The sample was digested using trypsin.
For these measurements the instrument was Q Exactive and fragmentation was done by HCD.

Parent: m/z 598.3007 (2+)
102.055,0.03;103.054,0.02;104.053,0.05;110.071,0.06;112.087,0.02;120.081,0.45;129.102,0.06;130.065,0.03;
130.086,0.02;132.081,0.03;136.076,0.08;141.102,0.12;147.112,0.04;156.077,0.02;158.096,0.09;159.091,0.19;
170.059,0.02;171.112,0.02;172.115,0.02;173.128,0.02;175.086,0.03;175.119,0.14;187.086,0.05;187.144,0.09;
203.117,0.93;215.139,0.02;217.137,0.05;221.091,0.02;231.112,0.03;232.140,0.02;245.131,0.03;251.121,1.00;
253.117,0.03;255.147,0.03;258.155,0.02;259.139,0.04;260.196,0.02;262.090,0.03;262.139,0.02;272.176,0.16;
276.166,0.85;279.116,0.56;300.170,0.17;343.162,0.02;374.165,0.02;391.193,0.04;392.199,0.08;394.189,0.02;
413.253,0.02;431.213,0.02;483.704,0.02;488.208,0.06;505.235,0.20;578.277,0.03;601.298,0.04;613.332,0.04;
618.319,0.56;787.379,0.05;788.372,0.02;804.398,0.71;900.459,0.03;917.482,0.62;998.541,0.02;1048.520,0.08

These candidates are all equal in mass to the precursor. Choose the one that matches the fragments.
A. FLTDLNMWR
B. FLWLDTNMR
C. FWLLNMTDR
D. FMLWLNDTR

Option D. Matched b and y ions: 2 for A, 2 for B, 3 for C and 11 for D.

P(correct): 99%
Peak assignments:
m/z 251.121: a2
m/z 276.166: y2
m/z 804.398: y6
m/z 917.482: y7
m/z 618.319: y5
m/z 279.116: b2
m/z 120.081: immonium F
m/z 505.235: y4
m/z 159.091: immonium W
m/z 300.170: internal LW
m/z 272.176: internal LW-CO
m/z 175.119: y1
m/z 1048.520: y8
m/z 392.199: b3
m/z 488.208: y4-NH3
m/z 217.137: internal ML-CO
m/z 104.053: immonium M
m/z 787.379: y6-NH3
m/z 391.193: y3
m/z 259.139: y2-NH3
m/z 601.298: y5-NH3
m/z 900.459: y7-NH3
m/z 245.131: internal ML
m/z 578.277: b4
m/z 394.189: y6-NH3^2
m/z 431.213: internal MLW
m/z 413.253: internal LWL
m/z 258.155: y2-H2O
m/z 343.162: internal LND
m/z 374.165: y3-NH3
m/z 788.372: b6-NH3
m/z 112.087: immonium R-NH3